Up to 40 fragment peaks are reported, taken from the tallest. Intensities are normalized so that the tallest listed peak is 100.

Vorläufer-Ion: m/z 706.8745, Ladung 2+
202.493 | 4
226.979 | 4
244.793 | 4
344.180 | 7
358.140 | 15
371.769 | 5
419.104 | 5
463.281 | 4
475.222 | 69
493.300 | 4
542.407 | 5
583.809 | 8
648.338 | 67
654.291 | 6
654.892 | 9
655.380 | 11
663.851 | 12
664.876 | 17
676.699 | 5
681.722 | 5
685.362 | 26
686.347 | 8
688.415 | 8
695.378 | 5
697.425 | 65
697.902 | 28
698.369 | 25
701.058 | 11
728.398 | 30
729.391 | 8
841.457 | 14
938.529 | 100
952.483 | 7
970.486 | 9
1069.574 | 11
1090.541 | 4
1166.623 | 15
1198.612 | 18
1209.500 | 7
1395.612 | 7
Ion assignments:
b3	344.180
int PME	358.140
y4	475.222
b10++	583.809
b11++	648.338
y6	685.362
precursor-NH3++	698.369
b6	728.398
y7	841.457
b8	938.529
y8-H2O	952.483
y8	970.486
y9	1069.574
b10	1166.623
y10	1198.612
Best match: TLEVERPLPMEV
How sure: almost certain, 99%
Mods: none
Elemental formula: C62H105N15O20S
Bonds covered: 8 of 11
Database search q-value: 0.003
Source protein: Hepatoma-derived growth factor (HDGF, P51858)
Organism: Homo sapiens
Observed mass: 1411.734 Da
Order not shown by the fragments: T1-L2, P7-L8, P9-M10

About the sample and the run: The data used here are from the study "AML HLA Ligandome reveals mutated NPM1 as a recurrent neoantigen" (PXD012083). Species of origin: Homo sapiens. Sample conditions: material: peripheral blood mononuclear cells; clinical group: acute myeloid leukemia; extract: HLA-bound peptides (immunoprecipitation). A protease was not used on the sample before the peptides were measured. The fragments were produced by CID.